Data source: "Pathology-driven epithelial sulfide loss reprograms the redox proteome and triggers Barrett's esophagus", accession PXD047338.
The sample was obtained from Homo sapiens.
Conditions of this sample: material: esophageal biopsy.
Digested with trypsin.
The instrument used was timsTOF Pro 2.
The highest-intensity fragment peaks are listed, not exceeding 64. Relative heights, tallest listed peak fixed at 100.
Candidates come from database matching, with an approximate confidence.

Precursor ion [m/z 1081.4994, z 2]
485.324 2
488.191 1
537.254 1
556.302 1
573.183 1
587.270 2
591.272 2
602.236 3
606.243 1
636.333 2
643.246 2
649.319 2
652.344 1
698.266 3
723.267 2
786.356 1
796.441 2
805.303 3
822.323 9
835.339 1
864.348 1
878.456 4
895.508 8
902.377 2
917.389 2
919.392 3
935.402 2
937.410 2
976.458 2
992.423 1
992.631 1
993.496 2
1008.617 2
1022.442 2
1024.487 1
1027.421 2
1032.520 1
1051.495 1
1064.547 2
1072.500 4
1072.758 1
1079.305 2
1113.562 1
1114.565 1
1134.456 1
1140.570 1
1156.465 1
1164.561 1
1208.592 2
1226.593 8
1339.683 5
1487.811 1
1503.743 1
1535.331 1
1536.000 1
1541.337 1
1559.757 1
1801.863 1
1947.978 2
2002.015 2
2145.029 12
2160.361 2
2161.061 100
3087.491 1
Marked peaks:
- y5, 636.333
- y7 +EL, 878.456
- y10 +SFN, 1226.593
- y11 +I, 1339.683
- y13 +GY, 1559.757
- b5, 488.191
- b6 +N, 602.236
- b8 +GY, 822.323
- b9 +I, 935.402
- b10 +S, 1022.442
- y10-H2O, 1208.592
- b8-NH3, 805.303
- b9-H2O, 917.389
- p-NH3²⁺, 1072.500
Putative peptide: VDTDGNGYISFNELNDLFK via the M+1 peak (90%)
Monoisotopic mass: 2160.0011 Da; Share of listed intensity explained: 20%; Order not shown by the fragments: V1-G5, G7-Y8, F11-N12, E13-L14, N15-K19